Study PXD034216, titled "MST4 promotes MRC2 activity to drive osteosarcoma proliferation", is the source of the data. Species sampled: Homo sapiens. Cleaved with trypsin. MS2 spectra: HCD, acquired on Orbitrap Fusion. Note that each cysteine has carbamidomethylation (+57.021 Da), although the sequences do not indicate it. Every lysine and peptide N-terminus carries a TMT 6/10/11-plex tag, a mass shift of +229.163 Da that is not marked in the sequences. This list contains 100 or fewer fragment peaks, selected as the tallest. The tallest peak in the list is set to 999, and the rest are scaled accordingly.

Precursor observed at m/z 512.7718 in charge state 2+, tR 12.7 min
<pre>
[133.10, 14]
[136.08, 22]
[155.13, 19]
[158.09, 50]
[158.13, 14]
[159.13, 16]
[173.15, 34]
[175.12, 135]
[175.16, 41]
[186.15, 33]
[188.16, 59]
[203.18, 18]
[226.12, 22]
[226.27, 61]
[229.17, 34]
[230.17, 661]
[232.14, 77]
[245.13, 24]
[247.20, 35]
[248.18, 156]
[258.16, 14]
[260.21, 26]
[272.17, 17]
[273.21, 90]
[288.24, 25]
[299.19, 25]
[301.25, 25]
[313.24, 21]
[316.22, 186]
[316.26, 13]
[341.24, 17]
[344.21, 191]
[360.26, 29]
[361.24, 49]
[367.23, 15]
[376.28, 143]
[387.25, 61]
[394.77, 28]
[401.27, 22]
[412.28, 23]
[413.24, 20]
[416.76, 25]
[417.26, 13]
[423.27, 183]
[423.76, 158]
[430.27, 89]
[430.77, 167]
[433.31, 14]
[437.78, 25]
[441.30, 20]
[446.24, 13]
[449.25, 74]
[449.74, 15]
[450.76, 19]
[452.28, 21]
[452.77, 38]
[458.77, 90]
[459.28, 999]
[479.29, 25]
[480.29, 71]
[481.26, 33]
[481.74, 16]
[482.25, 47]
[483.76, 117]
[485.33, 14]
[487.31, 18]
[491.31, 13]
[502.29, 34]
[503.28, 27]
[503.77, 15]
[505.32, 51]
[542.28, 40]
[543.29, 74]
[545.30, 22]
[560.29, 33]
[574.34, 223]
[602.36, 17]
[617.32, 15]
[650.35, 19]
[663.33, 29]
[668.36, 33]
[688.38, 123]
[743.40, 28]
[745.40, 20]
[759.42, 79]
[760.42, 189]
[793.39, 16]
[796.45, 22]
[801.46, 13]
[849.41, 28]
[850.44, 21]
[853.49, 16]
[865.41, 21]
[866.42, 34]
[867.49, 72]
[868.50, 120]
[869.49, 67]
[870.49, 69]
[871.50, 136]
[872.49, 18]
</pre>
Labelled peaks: 175.12 y1 +R, 232.14 y2 +G, 446.24 y4 +VD, 543.29 y5 +P, 367.23 b1 +H, 482.25 b2 +D, 793.39 b5 +PVD, 850.44 b6 +G, 158.09 y1-NH3, 503.77 p-H2O^2, 230.17 intact tag
Peptide call: HDPVDGR, probability 85% or something else, probability 15%
Mods: only the fixed ones
Molecular formula: C40[13C]4H70N13[15N]O14
Explained intensity: 17%
Backbone bonds with an ion: 5 of 6
Protein: Calcium uptake protein 1, mitochondrial (MICU1, Q9BPX6)
Measured neutral mass: 1023.529 Da
Stretches of unproven order: V4-D5